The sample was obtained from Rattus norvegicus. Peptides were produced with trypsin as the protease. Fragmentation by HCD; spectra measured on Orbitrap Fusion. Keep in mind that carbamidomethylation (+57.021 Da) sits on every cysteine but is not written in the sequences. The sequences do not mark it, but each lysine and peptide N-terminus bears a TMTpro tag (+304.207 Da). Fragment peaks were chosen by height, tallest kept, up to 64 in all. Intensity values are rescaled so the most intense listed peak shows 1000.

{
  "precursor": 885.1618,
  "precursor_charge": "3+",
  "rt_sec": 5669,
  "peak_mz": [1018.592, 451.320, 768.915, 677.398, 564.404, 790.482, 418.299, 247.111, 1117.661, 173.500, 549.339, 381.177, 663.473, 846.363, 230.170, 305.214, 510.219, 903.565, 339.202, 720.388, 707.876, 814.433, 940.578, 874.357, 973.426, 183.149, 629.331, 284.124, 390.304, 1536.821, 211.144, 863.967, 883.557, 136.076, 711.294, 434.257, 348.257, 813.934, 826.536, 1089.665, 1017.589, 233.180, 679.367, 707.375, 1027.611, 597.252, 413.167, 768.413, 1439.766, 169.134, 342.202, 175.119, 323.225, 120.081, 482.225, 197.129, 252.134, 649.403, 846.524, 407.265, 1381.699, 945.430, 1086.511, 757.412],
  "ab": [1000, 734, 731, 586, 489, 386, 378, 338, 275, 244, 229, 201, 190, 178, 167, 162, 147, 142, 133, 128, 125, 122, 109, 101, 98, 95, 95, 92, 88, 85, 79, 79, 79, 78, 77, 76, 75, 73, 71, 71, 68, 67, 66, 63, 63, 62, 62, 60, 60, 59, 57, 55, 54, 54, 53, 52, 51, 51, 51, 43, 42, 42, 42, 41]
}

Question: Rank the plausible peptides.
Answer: IMQLLDVPPGEESGGYVIK
How sure: almost certain
Alternatives: -

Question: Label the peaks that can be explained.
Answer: {"b6": 1018.592, "y1": 451.320, "y12^2": 768.915, "b3": 677.398, "y2": 564.404, "b4": 790.482, "b1": 418.299, "b7": 1117.661, "b2": 549.339, "PPGE internal": 381.177, "y3": 663.473, "cleaved tag": 305.214, "PPGEE internal": 510.219, "b5": 903.565, "y11^2": 720.388, "y6": 940.578, "PGE internal": 284.124, "a1": 390.304, "y12": 1536.821, "y5": 883.557, "Imm-Y": 136.076, "y4": 826.536, "a7": 1089.665, "y7": 1027.611, "PPGEES internal": 597.252, "PGEE internal": 413.167, "y11": 1439.766, "VP-CO internal": 169.134, "LLD internal": 342.202, "VP internal": 197.129, "PPG internal": 252.134, "a3": 649.403}

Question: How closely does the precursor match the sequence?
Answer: That is an error of -2.2 ppm, since the calculated m/z is 885.1637.

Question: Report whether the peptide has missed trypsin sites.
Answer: Zero missed sites.

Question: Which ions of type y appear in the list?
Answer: y1, y2, y3, y4, y5, y6, y7, y11 and y12.